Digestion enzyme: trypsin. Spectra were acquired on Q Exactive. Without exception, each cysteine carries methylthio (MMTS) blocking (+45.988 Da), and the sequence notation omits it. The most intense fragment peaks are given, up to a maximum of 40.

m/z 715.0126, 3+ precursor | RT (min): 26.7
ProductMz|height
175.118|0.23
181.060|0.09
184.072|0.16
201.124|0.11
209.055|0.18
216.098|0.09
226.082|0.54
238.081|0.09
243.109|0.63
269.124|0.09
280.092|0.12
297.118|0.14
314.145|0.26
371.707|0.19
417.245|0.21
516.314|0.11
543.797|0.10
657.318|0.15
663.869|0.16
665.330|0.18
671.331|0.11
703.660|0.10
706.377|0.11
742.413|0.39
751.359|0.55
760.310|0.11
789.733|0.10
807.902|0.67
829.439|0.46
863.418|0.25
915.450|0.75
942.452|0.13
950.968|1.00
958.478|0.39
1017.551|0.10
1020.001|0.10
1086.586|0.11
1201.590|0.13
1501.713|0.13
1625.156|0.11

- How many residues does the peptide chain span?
  A total of 19 residues.

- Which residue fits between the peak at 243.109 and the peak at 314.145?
  It works out to 71.036, which fits alanine (A) (residue mass 71.037).

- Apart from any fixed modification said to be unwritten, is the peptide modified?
  Modifications to report: none.

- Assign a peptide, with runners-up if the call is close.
  NQASQLGDQDKESPEVLER - 0.99

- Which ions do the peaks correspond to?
  y17^2+ (950.97) | y16^2+ (915.45) | y14^2+ (807.90) | b2 (243.11) | y13^2+ (751.36) | b2-17 (226.08) | y7 (829.44) | y8 (958.48) | y6 (742.41) | b3 (314.15) | y15-17^2+ (863.42) | y1 (175.12) | y3 (417.25) | y6^2+ (371.71) | y11^2+ (665.33) | b3-17 (297.12) | y13 (1501.71) | y10 (1201.59) | y17-17^2+ (942.45) | y4 (516.31) | y9 (1086.59) | y9^2+ (543.80) | internal SQ (216.10)

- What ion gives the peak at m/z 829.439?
  The ion at m/z 829.439 is y7, corresponding to the last 7 residues (SPEVLER), charge 1+.

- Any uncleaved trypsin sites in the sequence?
  1 found, after K11.

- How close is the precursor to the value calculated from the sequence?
  The expected m/z is 715.0136, making the error -1.4 ppm.

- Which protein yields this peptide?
  Spectrin beta chain (LOC103507435, A0A1S3CZ92), residues 805 to 823.